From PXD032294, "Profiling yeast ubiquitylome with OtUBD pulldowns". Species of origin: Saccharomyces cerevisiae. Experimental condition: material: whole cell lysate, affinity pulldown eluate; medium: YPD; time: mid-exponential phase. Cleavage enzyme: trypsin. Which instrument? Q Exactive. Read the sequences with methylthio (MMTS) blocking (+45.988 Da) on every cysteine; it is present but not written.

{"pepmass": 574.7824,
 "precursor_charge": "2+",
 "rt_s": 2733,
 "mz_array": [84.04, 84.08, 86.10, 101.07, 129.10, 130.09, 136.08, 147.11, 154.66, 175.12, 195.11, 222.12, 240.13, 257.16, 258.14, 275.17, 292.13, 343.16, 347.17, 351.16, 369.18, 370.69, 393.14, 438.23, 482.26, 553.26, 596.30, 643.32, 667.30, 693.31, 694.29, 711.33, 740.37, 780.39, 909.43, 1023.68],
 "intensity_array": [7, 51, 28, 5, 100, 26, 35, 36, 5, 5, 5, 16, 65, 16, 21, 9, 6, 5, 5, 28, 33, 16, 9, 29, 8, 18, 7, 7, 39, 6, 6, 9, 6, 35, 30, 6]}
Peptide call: (pyro)-QKELNDYQK (near certain, 99%)
Mods: cyclisation to pyroglutamate on the N-terminus | Formula: C50H77N13O18 | Calculated monoisotopic mass: 1147.5510 Da | Precursor mass error: -0.6 ppm | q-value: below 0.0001 | Source protein: EH domain-containing and endocytosis protein 1 (EDE1, P34216) | Location: 781-789 | Protein's organism: Saccharomyces cerevisiae
Ion assignments: 147.11 [y1] | 275.17 [y2] | 438.23 [y3] | 553.26 [y4] | 667.30 [y5] | 780.39 [y6] | 909.43 [y7] | 240.13 [b2] | 369.18 [b3] | 482.26 [b4] | 596.30 [b5] | 711.33 [b6] | 129.10 [y1-H2O] | 130.09 [y1-NH3] | 257.16 [y2-H2O] | 258.14 [y2-NH3] | 222.12 [b2-H2O] | 351.16 [b3-H2O] | 693.31 [b6-H2O] | 694.29 [b6-NH3] | 347.17 [b6-H2O^2+] | 84.04 [a1] | 292.13 [internal YQ] | 343.16 [internal LND] | 393.14 [internal NDY] | 84.08 [imm. K-NH3] | 86.10 [imm. L/I] | 101.07 [imm. Q] | 136.08 [imm. Y]